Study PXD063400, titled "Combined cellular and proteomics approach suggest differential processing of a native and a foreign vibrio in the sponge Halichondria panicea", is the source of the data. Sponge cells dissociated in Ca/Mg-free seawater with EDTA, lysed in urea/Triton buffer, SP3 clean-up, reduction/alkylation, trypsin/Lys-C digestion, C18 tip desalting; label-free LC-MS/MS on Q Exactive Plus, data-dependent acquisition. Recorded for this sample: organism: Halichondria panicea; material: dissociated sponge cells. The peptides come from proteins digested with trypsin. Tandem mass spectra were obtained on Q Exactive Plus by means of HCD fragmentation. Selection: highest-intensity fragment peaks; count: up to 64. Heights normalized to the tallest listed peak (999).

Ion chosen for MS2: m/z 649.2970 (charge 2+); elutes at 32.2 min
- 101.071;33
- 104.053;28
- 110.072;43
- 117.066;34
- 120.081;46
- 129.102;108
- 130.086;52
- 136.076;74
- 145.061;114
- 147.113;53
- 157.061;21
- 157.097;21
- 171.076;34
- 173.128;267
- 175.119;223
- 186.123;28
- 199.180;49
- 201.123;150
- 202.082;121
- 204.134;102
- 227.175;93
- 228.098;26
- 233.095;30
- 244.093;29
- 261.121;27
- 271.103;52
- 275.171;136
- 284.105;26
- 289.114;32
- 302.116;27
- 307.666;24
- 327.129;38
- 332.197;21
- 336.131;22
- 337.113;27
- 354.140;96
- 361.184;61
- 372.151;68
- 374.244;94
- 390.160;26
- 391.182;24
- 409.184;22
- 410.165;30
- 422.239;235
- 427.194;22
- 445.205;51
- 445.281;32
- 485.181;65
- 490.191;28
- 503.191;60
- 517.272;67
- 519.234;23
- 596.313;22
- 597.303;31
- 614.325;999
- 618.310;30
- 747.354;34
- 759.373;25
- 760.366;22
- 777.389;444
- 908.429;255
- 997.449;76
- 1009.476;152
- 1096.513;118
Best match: SGGSTM[Oxidation]FPGVADR (65%); alternatively SGGSTMFP[Oxidation]GVADR (35%)
Fragment ions (first sequence): 104.053 (imm(M)); 117.066 (a2); 120.081 (imm(F)); 129.102 (internal GV-CO); 145.061 (b2); 157.097 (internal GV); 175.119 (y1); 202.082 (b3); 261.121 (a4); 271.103 (b4-H2O); 289.114 (b4); 307.666 (y6^2); 361.184 (y3); 372.151 (b5-H2O); 390.160 (b5); 517.272 (y5); 596.313 (y6-H2O); 597.303 (y6-NH3); 614.325 (y6); 908.429 (y8); 1009.476 (y9); 1096.513 (y10)